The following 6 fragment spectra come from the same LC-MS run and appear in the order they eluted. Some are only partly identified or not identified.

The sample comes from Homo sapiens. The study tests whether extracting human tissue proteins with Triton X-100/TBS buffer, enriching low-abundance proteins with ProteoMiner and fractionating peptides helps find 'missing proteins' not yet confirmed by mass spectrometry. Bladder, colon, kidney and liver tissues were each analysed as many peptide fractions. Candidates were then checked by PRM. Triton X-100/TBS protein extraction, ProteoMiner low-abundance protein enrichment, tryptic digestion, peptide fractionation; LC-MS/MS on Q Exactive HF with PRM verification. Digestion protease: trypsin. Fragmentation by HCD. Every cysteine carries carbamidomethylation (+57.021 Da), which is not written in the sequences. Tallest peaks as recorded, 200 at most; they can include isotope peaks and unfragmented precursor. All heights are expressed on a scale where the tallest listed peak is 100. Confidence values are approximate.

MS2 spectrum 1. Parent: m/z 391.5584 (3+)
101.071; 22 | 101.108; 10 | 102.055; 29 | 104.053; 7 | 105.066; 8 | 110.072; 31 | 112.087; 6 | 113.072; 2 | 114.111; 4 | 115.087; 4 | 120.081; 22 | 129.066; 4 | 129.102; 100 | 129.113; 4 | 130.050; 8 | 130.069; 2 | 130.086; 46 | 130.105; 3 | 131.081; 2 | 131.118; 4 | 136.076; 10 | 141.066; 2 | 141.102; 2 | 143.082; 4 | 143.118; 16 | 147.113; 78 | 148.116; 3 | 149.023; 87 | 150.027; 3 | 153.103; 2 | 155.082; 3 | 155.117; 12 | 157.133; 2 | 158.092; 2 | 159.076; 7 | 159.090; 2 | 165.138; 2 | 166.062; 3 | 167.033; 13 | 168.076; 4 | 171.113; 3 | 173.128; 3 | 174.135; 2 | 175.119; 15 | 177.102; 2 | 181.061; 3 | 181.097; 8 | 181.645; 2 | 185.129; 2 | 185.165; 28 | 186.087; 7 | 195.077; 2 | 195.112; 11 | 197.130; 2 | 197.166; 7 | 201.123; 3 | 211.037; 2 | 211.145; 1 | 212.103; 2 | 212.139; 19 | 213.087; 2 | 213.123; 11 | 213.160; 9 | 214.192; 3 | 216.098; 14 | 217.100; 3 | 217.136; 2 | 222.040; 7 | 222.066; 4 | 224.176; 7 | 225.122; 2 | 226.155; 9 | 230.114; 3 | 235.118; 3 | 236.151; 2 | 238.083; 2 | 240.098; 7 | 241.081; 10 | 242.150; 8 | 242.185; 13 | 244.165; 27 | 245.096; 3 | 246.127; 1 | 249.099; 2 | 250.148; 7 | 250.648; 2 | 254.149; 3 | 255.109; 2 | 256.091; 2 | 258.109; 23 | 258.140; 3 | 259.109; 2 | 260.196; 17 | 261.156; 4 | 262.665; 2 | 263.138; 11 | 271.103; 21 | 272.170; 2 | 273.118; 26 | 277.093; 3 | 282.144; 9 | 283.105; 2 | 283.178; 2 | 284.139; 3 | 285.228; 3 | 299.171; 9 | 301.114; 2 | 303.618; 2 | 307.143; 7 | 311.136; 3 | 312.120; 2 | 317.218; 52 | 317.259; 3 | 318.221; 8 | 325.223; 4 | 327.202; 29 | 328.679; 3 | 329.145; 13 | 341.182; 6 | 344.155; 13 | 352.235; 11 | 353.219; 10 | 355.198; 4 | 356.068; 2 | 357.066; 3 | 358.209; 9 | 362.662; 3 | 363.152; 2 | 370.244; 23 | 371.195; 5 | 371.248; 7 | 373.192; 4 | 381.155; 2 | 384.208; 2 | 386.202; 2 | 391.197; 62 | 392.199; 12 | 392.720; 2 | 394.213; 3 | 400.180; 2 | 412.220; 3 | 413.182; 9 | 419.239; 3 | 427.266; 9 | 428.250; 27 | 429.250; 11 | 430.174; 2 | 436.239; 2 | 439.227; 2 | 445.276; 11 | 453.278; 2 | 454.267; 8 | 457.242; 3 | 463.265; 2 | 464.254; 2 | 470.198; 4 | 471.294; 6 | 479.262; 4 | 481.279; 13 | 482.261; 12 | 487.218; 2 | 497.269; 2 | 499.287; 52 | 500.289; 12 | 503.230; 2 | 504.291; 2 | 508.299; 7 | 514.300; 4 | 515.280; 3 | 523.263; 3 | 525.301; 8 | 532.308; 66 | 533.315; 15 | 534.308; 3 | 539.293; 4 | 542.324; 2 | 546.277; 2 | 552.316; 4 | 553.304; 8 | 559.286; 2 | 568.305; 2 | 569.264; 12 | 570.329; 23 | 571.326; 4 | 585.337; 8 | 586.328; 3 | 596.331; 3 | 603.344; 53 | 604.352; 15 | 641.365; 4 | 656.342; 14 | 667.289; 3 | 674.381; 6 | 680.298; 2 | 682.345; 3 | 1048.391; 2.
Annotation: 101.071 -> Q immonium, 101.108 -> a1, 102.055 -> E immonium, 129.102 -> y1-18, 130.086 -> y1-17, 147.113 -> y1, 148.116 -> y1 iso1, 212.103 -> int. AAS-18, 214.192 -> a2, 224.176 -> b2-18, 230.114 -> int. AAS, 242.185 -> b2, 250.148 -> b4^2+, 250.648 -> b4^2+ iso1, 255.109 -> int. SQG-18, 260.196 -> y2, 273.118 -> int. SQG, 299.171 -> int. QGL, 311.136 -> int. QEA-18, 317.218 -> y3, 318.221 -> y3 iso1, 329.145 -> int. QEA, 344.155 -> int. ASQG, 352.235 -> b3-18, 353.219 -> b3-17, 370.244 -> b3, 371.195 -> int. IQE, 371.248 -> b3 iso1, 386.202 -> int. SQGL, 400.180 -> int. QEAA, 427.266 -> y4-18, 428.250 -> y4-17, 429.250 -> y4-17 iso1, 445.276 -> y4, 457.242 -> b9^2+, 471.294 -> a4, 481.279 -> b4-18, 482.261 -> b4-17, 499.287 -> b4, 500.289 -> b4 iso1, 514.300 -> y5-18, 515.280 -> y5-17, 532.308 -> y5, 533.315 -> y5 iso1, 552.316 -> b5-18, 570.329 -> b5, 585.337 -> y6-18, 603.344 -> y6, 604.352 -> y6 iso1, 641.365 -> b6, 674.381 -> y7
Proposed peptide: KIQEAASQGLK (prob. 99%)
Precursor error: -2.3 ppm
Explained intensity: 48%

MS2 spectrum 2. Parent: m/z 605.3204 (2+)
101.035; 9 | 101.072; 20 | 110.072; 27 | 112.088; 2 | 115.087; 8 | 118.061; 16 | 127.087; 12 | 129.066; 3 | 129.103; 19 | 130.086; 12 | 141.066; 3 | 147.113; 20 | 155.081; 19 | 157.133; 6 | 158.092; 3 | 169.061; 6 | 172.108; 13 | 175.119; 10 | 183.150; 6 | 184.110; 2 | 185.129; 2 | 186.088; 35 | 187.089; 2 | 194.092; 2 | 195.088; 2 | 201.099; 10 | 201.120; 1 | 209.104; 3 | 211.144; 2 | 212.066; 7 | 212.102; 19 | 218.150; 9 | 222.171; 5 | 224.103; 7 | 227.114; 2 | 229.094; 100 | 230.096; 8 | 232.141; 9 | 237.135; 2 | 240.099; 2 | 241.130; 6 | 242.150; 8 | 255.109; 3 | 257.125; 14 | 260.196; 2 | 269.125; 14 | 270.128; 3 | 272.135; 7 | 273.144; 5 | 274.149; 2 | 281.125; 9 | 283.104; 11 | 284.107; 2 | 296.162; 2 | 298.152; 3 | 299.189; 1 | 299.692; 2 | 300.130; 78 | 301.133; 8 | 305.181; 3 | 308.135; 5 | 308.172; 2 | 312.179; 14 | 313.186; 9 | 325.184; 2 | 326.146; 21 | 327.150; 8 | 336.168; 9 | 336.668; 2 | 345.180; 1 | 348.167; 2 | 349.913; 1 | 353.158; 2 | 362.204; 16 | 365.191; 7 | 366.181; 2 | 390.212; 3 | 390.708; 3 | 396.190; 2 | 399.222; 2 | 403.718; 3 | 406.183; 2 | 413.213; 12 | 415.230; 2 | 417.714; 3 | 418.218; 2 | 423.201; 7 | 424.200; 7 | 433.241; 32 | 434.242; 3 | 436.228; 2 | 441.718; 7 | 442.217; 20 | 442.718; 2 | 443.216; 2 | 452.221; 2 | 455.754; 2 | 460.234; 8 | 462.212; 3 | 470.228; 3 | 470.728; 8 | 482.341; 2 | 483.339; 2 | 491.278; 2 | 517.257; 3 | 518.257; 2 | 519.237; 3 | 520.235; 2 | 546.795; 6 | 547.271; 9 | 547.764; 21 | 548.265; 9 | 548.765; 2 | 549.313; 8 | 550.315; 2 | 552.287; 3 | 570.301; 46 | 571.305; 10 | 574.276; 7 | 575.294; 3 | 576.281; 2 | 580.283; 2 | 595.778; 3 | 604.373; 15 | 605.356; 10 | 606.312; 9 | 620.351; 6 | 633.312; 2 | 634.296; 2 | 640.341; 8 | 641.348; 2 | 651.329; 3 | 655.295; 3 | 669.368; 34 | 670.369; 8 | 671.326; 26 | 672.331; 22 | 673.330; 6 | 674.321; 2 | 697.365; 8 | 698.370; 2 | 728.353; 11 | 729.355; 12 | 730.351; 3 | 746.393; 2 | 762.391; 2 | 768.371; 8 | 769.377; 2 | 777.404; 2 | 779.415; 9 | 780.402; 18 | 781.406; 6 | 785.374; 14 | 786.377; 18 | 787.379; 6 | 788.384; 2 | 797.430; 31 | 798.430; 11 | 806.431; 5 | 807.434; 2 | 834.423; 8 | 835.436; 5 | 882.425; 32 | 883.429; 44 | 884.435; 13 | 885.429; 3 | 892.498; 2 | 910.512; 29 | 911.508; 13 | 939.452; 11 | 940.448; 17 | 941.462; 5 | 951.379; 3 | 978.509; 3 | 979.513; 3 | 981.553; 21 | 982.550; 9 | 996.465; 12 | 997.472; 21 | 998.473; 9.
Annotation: 101.035 -> b1, 101.072 -> Q immonium, 110.072 -> H immonium, 129.066 -> int. AG, 129.103 -> y1-18, 130.086 -> y1-17, 147.113 -> y1, 157.133 -> int. AL-28, 185.129 -> int. AL, 201.099 -> a2, 209.104 -> int. HA, 212.066 -> b2-17, 218.150 -> y2, 229.094 -> b2, 230.096 -> b2 iso1, 237.135 -> int. VH, 242.150 -> int. LQ, 272.135 -> a3, 283.104 -> b3-17, 284.107 -> b3-17 iso1, 300.130 -> b3, 301.133 -> b3 iso1, 305.181 -> y3, 308.172 -> int. VHA, 313.186 -> int. QAL, 345.180 -> y4-17, 353.158 -> int. HAGS, 362.204 -> y4, 365.191 -> int. QVH, 390.212 -> y8-18^2+, 390.708 -> y8-17^2+, 396.190 -> b4-17, 399.222 -> y8^2+, 413.213 -> b4, 415.230 -> y5-18, 433.241 -> y5, 434.242 -> y5 iso1, 436.228 -> int. QVHA, 455.754 -> y9^2+, 491.278 -> y10^2+, 546.795 -> y11-17^2+, 552.287 -> y6-18, 570.301 -> y6, 571.305 -> y6 iso1, 640.341 -> b6, 641.348 -> b6 iso1, 669.368 -> y7, 670.369 -> y7 iso1, 777.404 -> b7, 779.415 -> y8-18, 780.402 -> y8-17, 781.406 -> y8-17 iso1, 797.430 -> y8, 798.430 -> y8 iso1, 892.498 -> y9-18, 910.512 -> y9, 911.508 -> y9 iso1, 981.553 -> y10, 982.550 -> y10 iso1
Proposed peptide: (+43.01)-GQALQVHAGSAK (prob. 99%)
Precursor error: +0.1 ppm
Explained intensity: 46%

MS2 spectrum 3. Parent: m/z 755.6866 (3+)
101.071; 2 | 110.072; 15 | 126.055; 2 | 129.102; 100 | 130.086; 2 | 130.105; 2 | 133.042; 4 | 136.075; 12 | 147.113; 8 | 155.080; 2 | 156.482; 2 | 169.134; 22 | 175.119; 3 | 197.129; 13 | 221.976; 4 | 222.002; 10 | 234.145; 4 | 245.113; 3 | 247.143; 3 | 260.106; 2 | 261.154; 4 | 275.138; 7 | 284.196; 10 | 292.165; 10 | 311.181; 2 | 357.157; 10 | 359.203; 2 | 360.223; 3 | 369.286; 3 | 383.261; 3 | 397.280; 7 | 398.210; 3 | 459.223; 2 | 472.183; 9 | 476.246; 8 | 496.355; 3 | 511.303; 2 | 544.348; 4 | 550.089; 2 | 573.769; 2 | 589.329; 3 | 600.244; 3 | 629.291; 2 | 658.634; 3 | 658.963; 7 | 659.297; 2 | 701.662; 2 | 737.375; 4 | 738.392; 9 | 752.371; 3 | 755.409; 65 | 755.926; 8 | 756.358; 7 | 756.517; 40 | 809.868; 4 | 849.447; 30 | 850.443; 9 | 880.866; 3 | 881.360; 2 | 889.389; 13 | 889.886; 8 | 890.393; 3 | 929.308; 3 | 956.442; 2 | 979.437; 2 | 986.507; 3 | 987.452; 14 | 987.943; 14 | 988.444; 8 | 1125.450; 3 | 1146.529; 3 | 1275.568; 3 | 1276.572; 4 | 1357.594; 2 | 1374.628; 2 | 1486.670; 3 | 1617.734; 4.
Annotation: 101.071 -> Q immonium, 110.072 -> H immonium, 129.102 -> y1-18, 130.086 -> y1-17, 130.105 -> y1-18 iso1, 133.042 -> C(cam) immonium, 136.075 -> Y immonium, 147.113 -> y1, 234.145 -> y2, 275.138 -> b2-17, 292.165 -> b2, 357.157 -> int. PVC, 459.223 -> y4-17, 472.183 -> int. PVCN(+0.98), 476.246 -> y4, 573.769 -> y9^2+, 589.329 -> y5, 600.244 -> int. PVCN(+0.98)Q, 629.291 -> y10-18^2+, 658.634 -> y16^3+, 658.963 -> y16^3+ iso1, 659.297 -> y16^3+ iso2, 849.447 -> y7, 850.443 -> y7 iso1, 880.866 -> y14-17^2+, 881.360 -> y14-17^2+ iso1, 889.389 -> y14^2+, 889.886 -> y14^2+ iso1, 890.393 -> y14^2+ iso2, 986.507 -> y8, 987.452 -> y16^2+, 1146.529 -> y9, 1275.568 -> y10, 1276.572 -> y10 iso1, 1374.628 -> y11, 1617.734 -> y13
Proposed peptide: YKPVCN(+0.98)QVECHPYLNQSK (prob. 55%) / YKPVCNQ(+0.98)VECHPYLNQSK (prob. 45%)
These differ only in where the modification sits.

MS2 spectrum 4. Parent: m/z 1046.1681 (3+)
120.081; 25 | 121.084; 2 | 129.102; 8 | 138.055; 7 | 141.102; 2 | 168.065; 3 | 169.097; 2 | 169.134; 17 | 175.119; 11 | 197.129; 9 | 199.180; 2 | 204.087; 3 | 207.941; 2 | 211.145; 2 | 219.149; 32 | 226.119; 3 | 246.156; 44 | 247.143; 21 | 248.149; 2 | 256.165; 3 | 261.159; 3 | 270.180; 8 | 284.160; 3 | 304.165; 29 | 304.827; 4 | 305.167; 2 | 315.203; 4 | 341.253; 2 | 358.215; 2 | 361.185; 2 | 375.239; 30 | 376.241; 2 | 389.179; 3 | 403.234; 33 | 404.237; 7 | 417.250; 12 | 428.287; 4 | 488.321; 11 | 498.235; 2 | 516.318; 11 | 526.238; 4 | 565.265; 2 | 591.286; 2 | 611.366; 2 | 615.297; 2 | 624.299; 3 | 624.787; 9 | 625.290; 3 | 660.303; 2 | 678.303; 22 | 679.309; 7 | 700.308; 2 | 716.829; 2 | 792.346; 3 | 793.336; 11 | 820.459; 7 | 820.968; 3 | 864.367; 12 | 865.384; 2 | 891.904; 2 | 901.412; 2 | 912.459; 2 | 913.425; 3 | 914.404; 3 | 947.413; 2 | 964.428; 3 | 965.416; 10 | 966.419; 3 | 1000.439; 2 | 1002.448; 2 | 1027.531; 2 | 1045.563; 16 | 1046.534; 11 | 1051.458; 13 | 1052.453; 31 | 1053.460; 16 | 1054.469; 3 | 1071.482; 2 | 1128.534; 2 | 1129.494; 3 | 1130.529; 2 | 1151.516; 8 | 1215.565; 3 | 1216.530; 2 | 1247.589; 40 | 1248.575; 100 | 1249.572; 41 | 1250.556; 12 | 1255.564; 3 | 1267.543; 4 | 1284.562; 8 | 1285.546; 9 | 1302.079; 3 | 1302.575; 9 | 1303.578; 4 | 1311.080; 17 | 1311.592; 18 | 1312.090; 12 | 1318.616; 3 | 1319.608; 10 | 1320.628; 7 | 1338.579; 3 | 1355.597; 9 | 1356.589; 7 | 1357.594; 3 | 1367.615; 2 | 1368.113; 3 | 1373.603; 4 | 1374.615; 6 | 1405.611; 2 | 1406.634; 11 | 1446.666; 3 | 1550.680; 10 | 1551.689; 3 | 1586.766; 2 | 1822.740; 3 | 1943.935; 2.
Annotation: 120.081 -> F immonium, 121.084 -> F immonium iso1, 141.102 -> int. AP-28, 169.097 -> int. AP, 169.134 -> int. PV-28, 175.119 -> y1, 197.129 -> int. PV, 211.145 -> int. IP, 219.149 -> a2, 226.119 -> int. PQ, 246.156 -> y2, 247.143 -> b2, 256.165 -> int. VGV, 270.180 -> int. GVI, 284.160 -> int. PVS, 304.165 -> b3, 305.167 -> b3 iso1, 361.185 -> y3, 375.239 -> a4, 376.241 -> a4 iso1, 389.179 -> int. PQY, 403.234 -> b4, 404.237 -> b4 iso1, 488.321 -> a5, 516.318 -> b5, 526.238 -> int. PQYH, 624.787 -> y12^2+, 625.290 -> y12^2+ iso1, 660.303 -> y13^2+, 678.303 -> y6, 679.309 -> y6 iso1, 700.308 -> int. PQYHSS, 793.336 -> y7, 864.367 -> y8, 947.413 -> y9-18, 965.416 -> y9, 966.419 -> y9 iso1, 1052.453 -> y10, 1053.460 -> y10 iso1, 1054.469 -> y10 iso2, 1128.534 -> b23-17^2+, 1151.516 -> y11, 1248.575 -> y12, 1249.572 -> y12 iso1, 1302.079 -> y26-18^2+, 1302.575 -> y13-17, 1303.578 -> y13-17 iso1, 1311.080 -> y26^2+, 1311.592 -> y26^2+ iso1, 1312.090 -> y26^2+ iso2, 1319.608 -> y13, 1367.615 -> y27^2+, 1368.113 -> y27^2+ iso1, 1406.634 -> y14, 1550.680 -> y16, 1551.689 -> y16 iso1
Proposed peptide: FVGVIPQYHSSVNSAGSSAPVSTAN(+0.98)STEDAR (prob. 99%)
Precursor error: +2.5 ppm
Explained intensity: 71%

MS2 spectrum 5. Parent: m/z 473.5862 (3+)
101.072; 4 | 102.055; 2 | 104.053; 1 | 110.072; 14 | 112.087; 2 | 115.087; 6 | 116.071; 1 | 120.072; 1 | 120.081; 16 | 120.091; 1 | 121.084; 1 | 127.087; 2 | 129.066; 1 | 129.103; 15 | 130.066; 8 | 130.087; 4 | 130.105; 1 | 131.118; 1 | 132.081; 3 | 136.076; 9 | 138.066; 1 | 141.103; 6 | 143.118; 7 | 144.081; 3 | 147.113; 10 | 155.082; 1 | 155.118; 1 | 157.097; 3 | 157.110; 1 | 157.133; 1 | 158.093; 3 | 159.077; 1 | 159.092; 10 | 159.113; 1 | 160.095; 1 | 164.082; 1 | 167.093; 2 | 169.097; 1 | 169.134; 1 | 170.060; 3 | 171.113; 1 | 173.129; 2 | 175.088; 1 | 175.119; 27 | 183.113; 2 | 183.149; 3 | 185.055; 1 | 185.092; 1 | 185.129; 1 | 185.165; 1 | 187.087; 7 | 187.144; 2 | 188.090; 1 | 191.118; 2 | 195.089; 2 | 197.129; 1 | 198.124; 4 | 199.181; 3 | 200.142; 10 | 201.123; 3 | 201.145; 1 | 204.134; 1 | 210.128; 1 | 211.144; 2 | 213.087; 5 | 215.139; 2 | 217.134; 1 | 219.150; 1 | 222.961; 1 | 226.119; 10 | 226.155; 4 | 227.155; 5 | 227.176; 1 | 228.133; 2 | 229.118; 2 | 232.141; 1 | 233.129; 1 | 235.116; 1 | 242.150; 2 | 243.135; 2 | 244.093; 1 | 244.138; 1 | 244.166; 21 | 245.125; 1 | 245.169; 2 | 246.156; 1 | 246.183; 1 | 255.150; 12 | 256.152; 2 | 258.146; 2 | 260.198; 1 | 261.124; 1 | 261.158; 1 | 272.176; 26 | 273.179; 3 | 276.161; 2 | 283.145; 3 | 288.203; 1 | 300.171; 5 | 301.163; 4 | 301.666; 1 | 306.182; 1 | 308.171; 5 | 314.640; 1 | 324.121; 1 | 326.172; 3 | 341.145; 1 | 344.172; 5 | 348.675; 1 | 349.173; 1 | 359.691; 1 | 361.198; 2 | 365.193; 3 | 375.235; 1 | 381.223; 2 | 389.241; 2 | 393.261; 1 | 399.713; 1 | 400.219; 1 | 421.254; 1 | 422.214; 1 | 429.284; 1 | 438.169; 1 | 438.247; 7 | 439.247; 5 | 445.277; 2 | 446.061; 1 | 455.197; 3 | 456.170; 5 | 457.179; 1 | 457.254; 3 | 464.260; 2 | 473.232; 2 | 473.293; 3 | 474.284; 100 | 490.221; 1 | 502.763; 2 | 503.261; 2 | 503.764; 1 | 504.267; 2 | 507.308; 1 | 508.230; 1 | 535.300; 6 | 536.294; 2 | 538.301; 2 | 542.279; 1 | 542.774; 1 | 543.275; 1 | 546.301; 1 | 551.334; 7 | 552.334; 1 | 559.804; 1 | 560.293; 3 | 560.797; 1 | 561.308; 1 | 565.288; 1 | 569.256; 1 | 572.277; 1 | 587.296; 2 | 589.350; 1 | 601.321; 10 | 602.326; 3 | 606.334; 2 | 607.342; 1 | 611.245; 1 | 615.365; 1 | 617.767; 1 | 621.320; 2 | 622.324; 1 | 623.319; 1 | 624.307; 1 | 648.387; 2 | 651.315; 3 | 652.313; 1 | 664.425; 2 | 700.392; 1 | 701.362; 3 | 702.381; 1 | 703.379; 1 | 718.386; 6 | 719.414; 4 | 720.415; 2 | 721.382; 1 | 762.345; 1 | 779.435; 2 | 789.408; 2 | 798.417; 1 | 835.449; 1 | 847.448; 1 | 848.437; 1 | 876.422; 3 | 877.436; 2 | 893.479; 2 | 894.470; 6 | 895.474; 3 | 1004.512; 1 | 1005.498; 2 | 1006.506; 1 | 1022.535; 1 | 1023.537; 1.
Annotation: 101.072 -> Q immonium, 110.072 -> H immonium, 129.103 -> y1-18, 130.087 -> y1-17, 130.105 -> y1-18 iso1, 147.113 -> y1, 159.092 -> W immonium, 160.095 -> W immonium iso1, 191.118 -> y3^2+, 226.155 -> y2-18, 244.166 -> y2, 245.169 -> y2 iso1, 272.176 -> a2, 273.179 -> a2 iso1, 300.171 -> b2, 308.171 -> int. LGH, 341.145 -> int. PQN(+0.98), 381.223 -> y3, 421.254 -> int. LLGH, 438.247 -> y4, 456.170 -> int. PQN(+0.98)D, 502.763 -> y9-18^2+, 503.261 -> y9-18^2+ iso1, 503.764 -> y9-18^2+ iso2, 551.334 -> y5, 552.334 -> y5 iso1, 560.293 -> y10^2+, 560.797 -> y10^2+ iso1, 569.256 -> int. PQN(+0.98)DL, 664.425 -> y6, 779.435 -> y7, 877.436 -> y8-17, 894.470 -> y8, 895.474 -> y8 iso1, 1004.512 -> y9-18, 1005.498 -> y9-17, 1006.506 -> y9-17 iso1, 1022.535 -> y9, 1023.537 -> y9 iso1
Proposed peptide: WIPQN(+0.98)DLLGHPK (prob. 95%)
Precursor error: +1.0 ppm
Explained intensity: 28%

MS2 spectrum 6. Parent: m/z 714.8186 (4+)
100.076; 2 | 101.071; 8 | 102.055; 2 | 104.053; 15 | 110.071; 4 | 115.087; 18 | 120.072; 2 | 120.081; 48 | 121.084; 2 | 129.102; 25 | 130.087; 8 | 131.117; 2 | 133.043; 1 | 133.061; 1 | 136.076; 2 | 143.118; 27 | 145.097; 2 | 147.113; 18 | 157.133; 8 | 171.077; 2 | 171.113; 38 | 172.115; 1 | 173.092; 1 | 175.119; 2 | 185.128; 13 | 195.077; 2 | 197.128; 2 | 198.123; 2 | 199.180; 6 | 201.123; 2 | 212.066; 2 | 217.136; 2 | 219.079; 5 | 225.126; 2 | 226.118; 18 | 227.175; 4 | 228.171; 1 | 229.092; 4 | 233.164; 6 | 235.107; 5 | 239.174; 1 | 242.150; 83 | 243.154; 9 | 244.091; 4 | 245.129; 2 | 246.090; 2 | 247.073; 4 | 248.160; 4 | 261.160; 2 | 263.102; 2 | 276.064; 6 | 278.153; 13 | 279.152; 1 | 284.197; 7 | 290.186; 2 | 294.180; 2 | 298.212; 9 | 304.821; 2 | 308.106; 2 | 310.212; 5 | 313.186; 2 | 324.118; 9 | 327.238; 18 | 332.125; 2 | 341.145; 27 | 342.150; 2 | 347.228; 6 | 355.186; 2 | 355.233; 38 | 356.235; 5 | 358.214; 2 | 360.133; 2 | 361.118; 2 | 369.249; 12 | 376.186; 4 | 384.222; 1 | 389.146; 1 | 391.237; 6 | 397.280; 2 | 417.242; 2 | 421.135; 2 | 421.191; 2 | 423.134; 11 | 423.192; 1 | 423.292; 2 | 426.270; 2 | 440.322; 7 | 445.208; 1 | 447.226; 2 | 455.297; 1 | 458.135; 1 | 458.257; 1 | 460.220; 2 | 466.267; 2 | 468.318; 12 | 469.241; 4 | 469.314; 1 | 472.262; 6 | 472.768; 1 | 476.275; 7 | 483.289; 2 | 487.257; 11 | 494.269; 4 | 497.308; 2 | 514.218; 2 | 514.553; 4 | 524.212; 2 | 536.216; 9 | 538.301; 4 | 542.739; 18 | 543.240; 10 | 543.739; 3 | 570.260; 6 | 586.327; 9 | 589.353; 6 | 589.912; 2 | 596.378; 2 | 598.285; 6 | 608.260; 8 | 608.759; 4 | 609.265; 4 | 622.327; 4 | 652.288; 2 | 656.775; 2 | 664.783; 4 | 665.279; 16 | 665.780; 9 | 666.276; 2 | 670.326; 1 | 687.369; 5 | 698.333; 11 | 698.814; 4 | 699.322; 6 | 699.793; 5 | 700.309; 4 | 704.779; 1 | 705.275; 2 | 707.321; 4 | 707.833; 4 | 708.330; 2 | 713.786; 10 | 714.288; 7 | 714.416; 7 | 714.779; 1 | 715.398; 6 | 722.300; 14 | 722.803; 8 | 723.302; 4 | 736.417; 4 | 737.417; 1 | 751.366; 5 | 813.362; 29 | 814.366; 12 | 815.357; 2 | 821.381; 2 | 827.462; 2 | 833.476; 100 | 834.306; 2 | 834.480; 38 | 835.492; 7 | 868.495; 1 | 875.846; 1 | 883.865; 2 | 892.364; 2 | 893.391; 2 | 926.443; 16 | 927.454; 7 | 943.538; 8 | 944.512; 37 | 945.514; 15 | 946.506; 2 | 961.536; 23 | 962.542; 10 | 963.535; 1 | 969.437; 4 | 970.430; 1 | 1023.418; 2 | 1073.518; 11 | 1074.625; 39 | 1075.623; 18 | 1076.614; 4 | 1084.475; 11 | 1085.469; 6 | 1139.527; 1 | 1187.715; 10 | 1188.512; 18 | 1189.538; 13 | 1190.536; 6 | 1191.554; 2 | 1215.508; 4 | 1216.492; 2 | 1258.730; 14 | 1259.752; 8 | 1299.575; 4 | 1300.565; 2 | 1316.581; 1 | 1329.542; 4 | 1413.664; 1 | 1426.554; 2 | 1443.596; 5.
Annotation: 101.071 -> Q immonium, 102.055 -> E immonium, 104.053 -> M immonium, 110.071 -> H immonium, 120.081 -> F immonium, 121.084 -> F immonium iso1, 129.102 -> y1-18, 130.087 -> y1-17, 133.043 -> C(cam) immonium, 147.113 -> y1, 228.171 -> b2, 278.153 -> y2, 341.145 -> int. PQD, 342.150 -> int. PQD iso1, 360.133 -> int. MNN, 361.118 -> int. DMN, 376.186 -> b6^2+, 389.146 -> int. IDC, 391.237 -> y3, 421.191 -> int. CFL, 423.134 -> int. DCF, 494.269 -> b4, 514.218 -> b13^3+, 514.553 -> b13^3+ iso1, 524.212 -> int. EHQE, 536.216 -> int. FIDC, 538.301 -> y4, 542.739 -> b9^2+, 543.240 -> b9^2+ iso1, 543.739 -> b9^2+ iso2, 608.260 -> b10^2+, 608.759 -> b10^2+ iso1, 609.265 -> b10^2+ iso2, 622.327 -> b5, 656.775 -> b11-17^2+, 665.279 -> b11^2+, 665.780 -> b11^2+ iso1, 666.276 -> b11^2+ iso2, 698.333 -> y5, 698.814 -> y11-17^2+, 707.321 -> y11^2+, 722.300 -> b12^2+, 722.803 -> b12^2+ iso1, 723.302 -> b12^2+ iso2, 751.366 -> b6, 813.362 -> y6, 814.366 -> y6 iso1, 821.381 -> y13^2+, 883.865 -> b15-17^2+, 892.364 -> b15^2+, 926.443 -> y7, 927.454 -> y7 iso1, 969.437 -> b8, 1073.518 -> y8, 1084.475 -> b9, 1215.508 -> b10, 1299.575 -> y10-17, 1316.581 -> y10, 1329.542 -> b11, 1413.664 -> y11, 1426.554 -> b12-17, 1443.596 -> b12
Proposed peptide: VKEHQESMDMNNPQDFIDCFLMK (prob. 99%)
Precursor error: +2.3 ppm
Explained intensity: 32%